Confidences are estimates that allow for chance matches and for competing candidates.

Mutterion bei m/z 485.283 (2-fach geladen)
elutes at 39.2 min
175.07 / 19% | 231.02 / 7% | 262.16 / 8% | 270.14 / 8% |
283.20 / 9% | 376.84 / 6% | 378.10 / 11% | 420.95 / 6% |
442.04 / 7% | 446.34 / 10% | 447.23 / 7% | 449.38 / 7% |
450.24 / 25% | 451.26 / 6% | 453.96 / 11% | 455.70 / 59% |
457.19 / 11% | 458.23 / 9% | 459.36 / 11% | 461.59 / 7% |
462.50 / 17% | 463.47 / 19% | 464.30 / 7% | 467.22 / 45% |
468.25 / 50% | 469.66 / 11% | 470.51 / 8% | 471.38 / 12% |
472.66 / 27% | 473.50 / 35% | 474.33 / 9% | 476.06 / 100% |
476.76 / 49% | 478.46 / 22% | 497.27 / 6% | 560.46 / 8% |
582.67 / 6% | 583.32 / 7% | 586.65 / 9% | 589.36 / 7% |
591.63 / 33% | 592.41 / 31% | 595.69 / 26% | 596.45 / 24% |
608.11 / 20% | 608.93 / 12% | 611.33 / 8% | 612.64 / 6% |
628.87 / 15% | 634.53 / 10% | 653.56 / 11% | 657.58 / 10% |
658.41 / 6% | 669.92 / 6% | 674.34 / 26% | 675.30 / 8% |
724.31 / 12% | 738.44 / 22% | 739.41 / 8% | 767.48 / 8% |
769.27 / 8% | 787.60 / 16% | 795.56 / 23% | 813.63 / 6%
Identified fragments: 175.07 (y1 +R), 446.34 (y4 +SLA), 560.46 (y5 +N), 674.34 (y6 +N), 787.60 (y7 +L), 611.33 (b5), 724.31 (b6 +L), 795.56 (b7 +A), 769.27 (y7-H2O), 583.32 (a5), 767.48 (a7), 476.06 (prec-H2O++), 675.30 (y6 iso1)
Possible sequences: {"(+26.02)-RLNNSLAR": "80%"}
Measured neutral mass: 968.551 Da

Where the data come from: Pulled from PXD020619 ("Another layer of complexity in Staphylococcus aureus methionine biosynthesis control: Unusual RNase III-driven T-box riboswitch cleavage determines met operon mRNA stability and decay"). Sample organism: Staphylococcus aureus subsp. aureus str. Newman. Enzymatic digestion was performed using trypsin. Dissociation method: CID. The fragment scans are low resolution (about ±0.5 m/z).